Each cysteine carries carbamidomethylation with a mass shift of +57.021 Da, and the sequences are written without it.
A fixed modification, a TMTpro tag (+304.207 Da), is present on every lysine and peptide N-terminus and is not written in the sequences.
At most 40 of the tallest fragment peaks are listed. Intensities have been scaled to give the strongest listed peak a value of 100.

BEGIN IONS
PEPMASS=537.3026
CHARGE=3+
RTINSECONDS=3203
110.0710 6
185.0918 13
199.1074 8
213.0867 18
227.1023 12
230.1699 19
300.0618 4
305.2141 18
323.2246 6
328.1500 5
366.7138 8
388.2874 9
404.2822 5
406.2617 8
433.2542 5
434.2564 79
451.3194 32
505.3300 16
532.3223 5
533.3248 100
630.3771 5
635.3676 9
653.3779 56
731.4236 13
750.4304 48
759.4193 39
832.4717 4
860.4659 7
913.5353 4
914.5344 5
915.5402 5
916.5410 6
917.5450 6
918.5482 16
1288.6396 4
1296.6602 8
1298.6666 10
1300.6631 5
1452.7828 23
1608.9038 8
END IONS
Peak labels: y_1 +K = 451.3194 | y_3 +DS = 653.3779 | y_4 +P = 750.4304 | b_1 +E = 434.2564 | b_2 +V = 533.3248 | b_3 +P = 630.3771 | b_4 +E = 759.4193 | b_5 +T = 860.4659 | y_3-H2O = 635.3676 | y_4-H2O 2+ = 366.7138 | a_1 = 406.2617 | a_2 = 505.3300 | a_4 = 731.4236 | a_5 = 832.4717 | int. PD-CO = 185.0918 | int. TP = 199.1074 | int. PD = 213.0867 | int. PE = 227.1023 | int. PET = 328.1500 | intact tag = 305.2141
First choice: EVPETPDSK, probability 99%
PTMs: only the fixed ones; Chemical formula: C58[13C]14H118N12[15N]4O24; Monoisotopic mass: 1608.8856 Da; Precursor mass error: +0.2 ppm; Cleavages seen: 7 of 8; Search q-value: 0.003; Measured neutral mass: 1608.886 Da; Stretches of unproven order: D7-S8

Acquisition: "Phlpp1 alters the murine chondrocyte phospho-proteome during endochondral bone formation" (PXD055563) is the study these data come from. This sample is of Mus musculus origin. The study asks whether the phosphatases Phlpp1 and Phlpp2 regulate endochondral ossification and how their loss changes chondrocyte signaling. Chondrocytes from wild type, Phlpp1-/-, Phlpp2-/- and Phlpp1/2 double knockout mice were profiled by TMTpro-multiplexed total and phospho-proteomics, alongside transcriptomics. Conditions of this sample: material: chondrocytes; extract: total protein (unenriched); fraction: 04. Proteins were cut into peptides with trypsin. Source instrument: Orbitrap Fusion Lumos.